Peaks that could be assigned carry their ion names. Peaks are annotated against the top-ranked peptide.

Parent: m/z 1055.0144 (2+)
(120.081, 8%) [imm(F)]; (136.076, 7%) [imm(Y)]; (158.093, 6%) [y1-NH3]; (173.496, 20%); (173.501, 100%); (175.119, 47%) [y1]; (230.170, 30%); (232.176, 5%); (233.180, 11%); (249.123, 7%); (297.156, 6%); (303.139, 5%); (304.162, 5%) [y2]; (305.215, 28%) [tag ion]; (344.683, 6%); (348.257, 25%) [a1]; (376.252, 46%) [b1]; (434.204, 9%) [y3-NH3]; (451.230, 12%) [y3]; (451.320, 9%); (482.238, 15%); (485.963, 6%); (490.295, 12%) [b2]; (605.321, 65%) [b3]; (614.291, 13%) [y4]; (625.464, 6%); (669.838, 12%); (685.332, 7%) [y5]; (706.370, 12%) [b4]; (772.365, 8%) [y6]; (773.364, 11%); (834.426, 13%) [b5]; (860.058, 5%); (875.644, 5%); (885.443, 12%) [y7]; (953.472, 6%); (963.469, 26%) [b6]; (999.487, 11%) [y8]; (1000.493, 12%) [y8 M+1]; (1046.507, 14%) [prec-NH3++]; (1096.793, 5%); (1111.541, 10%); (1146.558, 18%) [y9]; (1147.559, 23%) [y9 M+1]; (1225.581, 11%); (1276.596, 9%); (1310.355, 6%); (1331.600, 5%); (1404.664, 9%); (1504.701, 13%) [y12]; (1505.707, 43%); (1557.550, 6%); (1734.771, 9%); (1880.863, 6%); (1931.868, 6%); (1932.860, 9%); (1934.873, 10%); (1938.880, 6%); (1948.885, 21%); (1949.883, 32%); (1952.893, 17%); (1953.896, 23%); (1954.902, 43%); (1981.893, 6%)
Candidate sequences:
#1 [TMTpro]-ANDTQEFNLSAYFER (prob. 99%)
Modifications: a TMTpro tag on the N-terminus
Mass error: +0.3 ppm
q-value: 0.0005
From protein: Dual specificity protein phosphatase (Dusp3, A0ABK0LDS2)
Position in protein: 116-130
Precursor neutral mass: 2108.014 Da

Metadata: The sample was taken from Rattus norvegicus. Experimental condition: material: whole brain. Digestion protease: trypsin. Tandem mass spectra were obtained on Orbitrap Fusion by means of HCD fragmentation.